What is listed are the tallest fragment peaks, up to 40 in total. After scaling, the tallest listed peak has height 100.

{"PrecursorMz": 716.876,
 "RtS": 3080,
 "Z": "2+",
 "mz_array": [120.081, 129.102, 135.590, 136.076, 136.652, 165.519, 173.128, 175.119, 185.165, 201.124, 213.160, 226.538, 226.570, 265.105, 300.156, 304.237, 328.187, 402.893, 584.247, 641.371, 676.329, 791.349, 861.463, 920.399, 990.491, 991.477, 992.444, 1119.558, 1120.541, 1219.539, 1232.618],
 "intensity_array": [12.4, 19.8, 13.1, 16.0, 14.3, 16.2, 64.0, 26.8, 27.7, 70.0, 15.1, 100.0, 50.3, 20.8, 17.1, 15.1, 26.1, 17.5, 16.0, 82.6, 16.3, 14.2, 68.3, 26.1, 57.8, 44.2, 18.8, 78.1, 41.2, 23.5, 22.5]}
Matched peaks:
- y1 +R, 175.119
- y5, 641.371
- y7 +GY, 861.463
- y8 +E, 990.491
- y9 +E, 1119.558
- y10 +I, 1232.618
- b2 +SL, 201.124
- a2, 173.128
- immonium Y, 136.076
Interpretation: SLIEEGYPQQIR (0.99)
Monoisotopic mass: 1431.7358 Da; Matched intensity: 46%; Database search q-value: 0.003; Protein match: Alpha-1,4 glucan phosphorylase (FOMPIDRAFT_1124792, S8FLU7); Observed mass: 1431.737 Da; Residues whose order the peaks leave open: S1-L2, G6-Y7, P8-I11

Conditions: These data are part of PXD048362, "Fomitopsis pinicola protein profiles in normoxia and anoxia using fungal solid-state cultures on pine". This one is from Fomitopsis pinicola. The proteins underwent trypsin digestion. The instrument used was Orbitrap Exploris 480.